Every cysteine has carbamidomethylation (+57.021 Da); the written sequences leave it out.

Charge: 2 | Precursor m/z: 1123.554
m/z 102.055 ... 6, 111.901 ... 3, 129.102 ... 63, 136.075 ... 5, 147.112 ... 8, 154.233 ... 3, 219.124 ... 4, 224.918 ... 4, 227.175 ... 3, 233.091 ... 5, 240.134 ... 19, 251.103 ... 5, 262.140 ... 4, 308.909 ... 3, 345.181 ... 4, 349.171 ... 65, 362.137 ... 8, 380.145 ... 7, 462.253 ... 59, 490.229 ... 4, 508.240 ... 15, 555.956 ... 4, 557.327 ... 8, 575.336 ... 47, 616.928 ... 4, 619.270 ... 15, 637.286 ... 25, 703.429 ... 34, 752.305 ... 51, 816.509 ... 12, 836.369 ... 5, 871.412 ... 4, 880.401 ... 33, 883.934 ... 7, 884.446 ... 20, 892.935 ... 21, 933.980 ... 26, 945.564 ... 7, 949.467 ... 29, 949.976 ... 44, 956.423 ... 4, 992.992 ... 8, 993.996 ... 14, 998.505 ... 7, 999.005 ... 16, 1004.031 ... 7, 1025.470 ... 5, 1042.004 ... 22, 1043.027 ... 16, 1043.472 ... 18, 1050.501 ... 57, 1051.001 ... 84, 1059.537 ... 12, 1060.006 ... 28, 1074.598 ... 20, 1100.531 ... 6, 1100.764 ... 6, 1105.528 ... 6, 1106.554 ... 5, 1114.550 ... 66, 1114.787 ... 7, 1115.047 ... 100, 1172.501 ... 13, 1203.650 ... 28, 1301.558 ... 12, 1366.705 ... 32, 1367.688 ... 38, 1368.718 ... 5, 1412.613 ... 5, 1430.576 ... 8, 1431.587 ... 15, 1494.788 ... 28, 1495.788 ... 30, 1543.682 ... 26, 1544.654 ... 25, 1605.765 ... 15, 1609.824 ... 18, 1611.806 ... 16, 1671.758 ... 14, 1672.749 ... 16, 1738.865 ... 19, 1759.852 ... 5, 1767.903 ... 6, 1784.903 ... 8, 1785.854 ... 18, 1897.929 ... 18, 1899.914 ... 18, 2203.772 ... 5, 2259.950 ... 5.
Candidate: YSEKEDKYEEEIKLLSDK
ID confidence: 99%
PTMs: none; Formula: C99H156N22O37; Theoretical neutral mass: 2245.1002 Da; Bonds covered: 16 of 17; Observed mass: 2245.093 Da; Stretches of unproven order: Y1-S2
Ion assignments:
  1115.047 precursor-NH3^2
  1051.001 b17^2 M+1
  1114.550 precursor-H2O^2
  349.171 y3
  129.102 y1-H2O
  462.253 y4
  1050.501 b17^2
  752.305 b6
  575.336 y5
  949.976 b15^2 M+1
  703.429 y6
  880.401 b7
  1366.705 y11
  1495.788 y12 M+1
  949.467 b15^2
  1494.788 y12
  1203.650 y10
  1543.682 b12
  933.980 y15^2
  637.286 b5
  1042.004 b17-NH3^2
  892.935 b14^2
  1074.598 y9
  1738.865 y14
  1609.824 y13
  1897.929 b15
  1043.472 b8
  1672.749 b13 M+1
  619.270 b5-H2O
  508.240 b4
  1671.758 b13
  1172.501 b9
  1301.558 b10
  816.509 y7
  557.327 y5-H2O
  147.112 y1
  1430.576 b11
  992.992 b16^2
  362.137 b3-H2O
  883.934 b14-H2O^2
  945.564 y8
  380.145 b3
  998.505 y16^2
  102.055 imm. E
  1025.470 b8-H2O
  251.103 b2
  1412.613 b11-H2O
  233.091 b2-H2O
  136.075 imm. Y
  262.140 y2
  490.229 b4-H2O
  227.175 internal-LL

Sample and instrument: Derived from Homo sapiens. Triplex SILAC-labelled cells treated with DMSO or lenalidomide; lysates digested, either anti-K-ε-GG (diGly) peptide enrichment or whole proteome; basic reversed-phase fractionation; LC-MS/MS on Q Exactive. Experimental condition: extract: whole proteome; method: triplex SILAC (light/medium/heavy), basic reversed-phase fractionation, Q Exactive; silac mix: light lenalidomide 1 uM, medium lenalidomide 10 uM, heavy DMSO; fraction: 13. Protease used: trypsin. Fragmentation type: HCD.